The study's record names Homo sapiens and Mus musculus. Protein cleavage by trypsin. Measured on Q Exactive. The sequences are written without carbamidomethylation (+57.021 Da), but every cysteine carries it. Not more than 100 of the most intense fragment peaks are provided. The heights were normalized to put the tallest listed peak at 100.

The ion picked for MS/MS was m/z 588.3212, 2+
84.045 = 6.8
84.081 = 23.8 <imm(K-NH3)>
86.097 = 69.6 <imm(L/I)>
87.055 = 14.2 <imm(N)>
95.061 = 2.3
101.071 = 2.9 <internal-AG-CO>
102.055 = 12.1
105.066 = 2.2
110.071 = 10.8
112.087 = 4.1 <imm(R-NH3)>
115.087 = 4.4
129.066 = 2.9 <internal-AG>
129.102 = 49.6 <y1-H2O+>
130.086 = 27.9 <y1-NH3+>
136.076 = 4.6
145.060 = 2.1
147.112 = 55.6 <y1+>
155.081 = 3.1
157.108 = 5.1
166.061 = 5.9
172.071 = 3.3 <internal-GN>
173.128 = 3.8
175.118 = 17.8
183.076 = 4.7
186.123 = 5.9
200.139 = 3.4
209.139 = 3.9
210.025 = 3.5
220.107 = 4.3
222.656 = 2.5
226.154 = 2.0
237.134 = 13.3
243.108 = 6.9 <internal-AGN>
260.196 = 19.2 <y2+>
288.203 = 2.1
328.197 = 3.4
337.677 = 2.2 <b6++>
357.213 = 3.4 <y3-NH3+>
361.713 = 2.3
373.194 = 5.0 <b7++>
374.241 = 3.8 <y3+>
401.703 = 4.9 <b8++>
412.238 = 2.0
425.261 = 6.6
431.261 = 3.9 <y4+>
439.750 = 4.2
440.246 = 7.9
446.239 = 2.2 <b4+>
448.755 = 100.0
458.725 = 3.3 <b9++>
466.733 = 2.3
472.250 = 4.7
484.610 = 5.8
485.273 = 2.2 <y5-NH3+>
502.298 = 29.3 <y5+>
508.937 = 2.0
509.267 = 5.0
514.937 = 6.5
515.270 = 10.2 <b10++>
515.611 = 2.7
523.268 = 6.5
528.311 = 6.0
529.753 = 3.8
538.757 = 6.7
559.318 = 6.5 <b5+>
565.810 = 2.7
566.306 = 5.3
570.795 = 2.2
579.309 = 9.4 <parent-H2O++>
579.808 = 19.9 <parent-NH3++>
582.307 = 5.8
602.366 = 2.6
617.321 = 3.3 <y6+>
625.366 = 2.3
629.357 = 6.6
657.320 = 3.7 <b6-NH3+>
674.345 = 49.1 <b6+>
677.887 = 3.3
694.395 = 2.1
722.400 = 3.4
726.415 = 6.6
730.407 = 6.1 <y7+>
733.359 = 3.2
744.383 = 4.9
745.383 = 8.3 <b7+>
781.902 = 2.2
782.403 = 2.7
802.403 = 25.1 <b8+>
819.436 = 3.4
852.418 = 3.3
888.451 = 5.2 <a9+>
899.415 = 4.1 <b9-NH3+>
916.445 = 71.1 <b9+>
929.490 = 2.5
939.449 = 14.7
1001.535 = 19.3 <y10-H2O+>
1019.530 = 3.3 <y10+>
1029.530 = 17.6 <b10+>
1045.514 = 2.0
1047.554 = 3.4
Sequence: RSTTLDAGNIK
ID confidence: 99%
Theoretical neutral mass: 1174.6306 Da
Precursor mass error: -2.3 ppm
Intensity explained: 61%
Backbone bonds with an ion: 8 of 10
Neutral mass: 1174.628 Da
Residues whose order the peaks leave open: S2-T4